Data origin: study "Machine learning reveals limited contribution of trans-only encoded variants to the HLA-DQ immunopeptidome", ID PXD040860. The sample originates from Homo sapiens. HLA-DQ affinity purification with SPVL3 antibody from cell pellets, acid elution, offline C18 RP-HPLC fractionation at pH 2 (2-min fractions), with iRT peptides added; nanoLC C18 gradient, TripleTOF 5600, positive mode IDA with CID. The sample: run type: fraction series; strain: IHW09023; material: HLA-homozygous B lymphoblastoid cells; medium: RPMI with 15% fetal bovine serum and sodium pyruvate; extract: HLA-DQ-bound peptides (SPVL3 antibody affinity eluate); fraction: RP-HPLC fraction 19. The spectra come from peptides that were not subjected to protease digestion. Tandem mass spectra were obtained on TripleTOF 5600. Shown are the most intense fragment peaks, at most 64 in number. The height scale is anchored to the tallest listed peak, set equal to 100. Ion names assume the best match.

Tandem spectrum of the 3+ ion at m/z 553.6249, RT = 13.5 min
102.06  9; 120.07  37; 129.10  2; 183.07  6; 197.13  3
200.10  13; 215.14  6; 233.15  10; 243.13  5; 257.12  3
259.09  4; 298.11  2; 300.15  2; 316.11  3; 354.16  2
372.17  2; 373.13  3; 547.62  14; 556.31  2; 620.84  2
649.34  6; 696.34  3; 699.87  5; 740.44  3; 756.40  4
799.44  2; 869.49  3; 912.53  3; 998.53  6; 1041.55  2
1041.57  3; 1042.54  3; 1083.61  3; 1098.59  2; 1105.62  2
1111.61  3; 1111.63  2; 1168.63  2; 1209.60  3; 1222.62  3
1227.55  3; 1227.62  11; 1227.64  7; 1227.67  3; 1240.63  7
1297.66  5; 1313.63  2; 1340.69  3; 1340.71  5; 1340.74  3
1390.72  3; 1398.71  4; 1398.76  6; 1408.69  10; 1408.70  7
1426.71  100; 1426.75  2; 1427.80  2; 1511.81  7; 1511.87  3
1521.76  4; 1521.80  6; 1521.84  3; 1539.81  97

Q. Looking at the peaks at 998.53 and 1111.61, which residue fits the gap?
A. A difference of 113.08 is observed; it matches leucine or isoleucine (L/I), residue mass 113.08.

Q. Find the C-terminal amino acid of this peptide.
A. The residue is threonine (T).

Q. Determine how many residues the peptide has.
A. Peptide length = 15 residues.

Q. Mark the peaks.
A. 120.07 [y1+ +T]; 233.15 [y2+ +I]; 200.10 [b2+ +AQ]; 257.12 [b3+ +G]; 740.44 [b7+]; 869.49 [b8+ +E]; 998.53 [b9+ +E]; 1111.61 [b10+ +L]; 556.31 [b10++]; 1240.63 [b11+ +E]; 620.84 [b11++]; 1297.66 [b12+ +G]; 649.34 [b12++]; 1426.71 [b13+ +E]; 1539.81 [b14+ +I]; 102.06 [y1-H2O+]; 215.14 [y2-H2O+]; 183.07 [b2-NH3+]; 1222.62 [b11-H2O+]; 1408.70 [b13-H2O+]; 1521.80 [b14-H2O+]; 1083.61 [a10+]; 1398.71 [a13+]; 1511.81 [a14+]; 547.62 [precursor-H2O+++]; 243.13 [int(EL)]; 259.09 [int(EE)]; 298.11 [int(EGE-H2O)]; 300.15 [int(LEG)]; 316.11 [int(EGE)]; 354.16 [int(EEL-H2O)]; 372.17 [int(EEL)]

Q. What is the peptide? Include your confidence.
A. AQGQKKVEELEGEIT
Assignment confidence: 99%

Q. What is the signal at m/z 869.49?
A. mz=869.49; ion=b8+; description=the first 8 residues (AQGQKKVE), charge 1+

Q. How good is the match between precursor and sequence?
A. With a calculated m/z of 553.6247, the error comes to +0.4 ppm.